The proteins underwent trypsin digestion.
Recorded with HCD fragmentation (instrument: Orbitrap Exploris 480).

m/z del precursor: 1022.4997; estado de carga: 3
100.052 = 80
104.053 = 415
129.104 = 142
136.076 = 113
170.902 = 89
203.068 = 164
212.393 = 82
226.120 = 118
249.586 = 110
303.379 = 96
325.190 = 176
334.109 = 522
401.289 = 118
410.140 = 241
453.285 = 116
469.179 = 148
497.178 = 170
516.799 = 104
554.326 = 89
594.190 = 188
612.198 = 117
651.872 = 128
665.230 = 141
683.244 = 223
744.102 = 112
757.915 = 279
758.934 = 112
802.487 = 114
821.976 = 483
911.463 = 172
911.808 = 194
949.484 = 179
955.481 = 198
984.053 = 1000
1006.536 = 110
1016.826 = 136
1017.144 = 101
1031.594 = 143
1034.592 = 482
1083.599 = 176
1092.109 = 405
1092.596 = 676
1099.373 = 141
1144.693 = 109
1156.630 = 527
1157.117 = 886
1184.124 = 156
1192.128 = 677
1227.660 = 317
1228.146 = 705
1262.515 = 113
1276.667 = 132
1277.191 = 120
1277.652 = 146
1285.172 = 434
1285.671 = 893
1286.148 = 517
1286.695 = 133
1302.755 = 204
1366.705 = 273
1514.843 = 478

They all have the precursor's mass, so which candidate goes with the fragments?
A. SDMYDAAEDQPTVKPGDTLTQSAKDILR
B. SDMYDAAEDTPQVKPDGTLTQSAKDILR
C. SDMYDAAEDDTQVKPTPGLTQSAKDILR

Answer: B, SDMYDAAEDTPQVKPDGTLTQSAKDILR. b and y ions matched: 18 for A, 22 for B and 15 for C.

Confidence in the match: 0.99
Explained peaks: {"y18^2": 984.053, "y24^2+i": 1285.671, "y22^2": 1192.128, "y21^2": 1156.630, "b3": 334.109, "y15^2": 821.976, "y19^2": 1034.592, "y14": 1514.843, "y24^2": 1285.172, "immonium M": 104.053, "y20^2": 1092.109, "y23^2": 1227.660, "y14^2": 757.915, "y25^2": 1366.705, "DMY internal": 410.140, "b6": 683.244, "y12": 1302.755, "b5-H2O": 594.190, "PQV internal": 325.190, "y20-NH3^2": 1083.599, "b4": 497.178, "b2": 203.068, "a4": 469.179, "y9": 1031.594, "b10": 1099.373, "b6-H2O": 665.230, "parent-NH3^3": 1016.826, "y24-NH3^2": 1276.667, "y12^2": 651.872, "PQ internal": 226.120, "y3": 401.289, "b5": 612.198, "PQVK internal": 453.285, "y7": 802.487, "immonium Y": 136.076, "y10": 1144.693}